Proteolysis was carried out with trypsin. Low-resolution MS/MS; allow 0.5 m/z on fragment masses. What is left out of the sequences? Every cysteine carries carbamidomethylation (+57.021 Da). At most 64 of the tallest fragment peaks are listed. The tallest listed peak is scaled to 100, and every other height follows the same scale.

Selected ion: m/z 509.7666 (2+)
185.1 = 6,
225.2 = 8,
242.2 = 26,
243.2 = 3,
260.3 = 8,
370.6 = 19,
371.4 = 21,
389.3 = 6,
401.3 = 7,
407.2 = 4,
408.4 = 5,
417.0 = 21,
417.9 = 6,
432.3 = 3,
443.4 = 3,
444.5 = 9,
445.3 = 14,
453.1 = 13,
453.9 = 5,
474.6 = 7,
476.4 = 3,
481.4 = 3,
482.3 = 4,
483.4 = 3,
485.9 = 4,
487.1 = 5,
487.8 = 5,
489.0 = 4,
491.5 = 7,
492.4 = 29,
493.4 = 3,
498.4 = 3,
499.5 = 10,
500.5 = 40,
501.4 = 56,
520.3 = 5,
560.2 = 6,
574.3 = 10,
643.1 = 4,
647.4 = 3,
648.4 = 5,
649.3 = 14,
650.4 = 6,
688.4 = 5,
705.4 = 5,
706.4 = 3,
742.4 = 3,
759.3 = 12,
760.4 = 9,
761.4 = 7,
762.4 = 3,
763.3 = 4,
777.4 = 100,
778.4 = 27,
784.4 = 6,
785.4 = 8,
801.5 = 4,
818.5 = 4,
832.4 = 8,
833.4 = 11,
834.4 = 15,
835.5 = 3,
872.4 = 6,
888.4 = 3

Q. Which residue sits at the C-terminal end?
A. K = lysine.

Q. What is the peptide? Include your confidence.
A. LQQEMEIK
Assignment confidence: 99%

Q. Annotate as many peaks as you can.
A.
260.3,y2
520.3,y4
649.3,y5
777.4,y6
453.1,y7++
242.2,b2
759.3,b6
872.4,b7
444.5,y7-H2O++
225.2,b2-NH3
482.3,b4-NH3
742.4,b6-NH3
500.5,prec-H2O++
650.4,y5 isotope
778.4,y6 isotope

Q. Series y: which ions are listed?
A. y2, y4, y5, y6 and y7.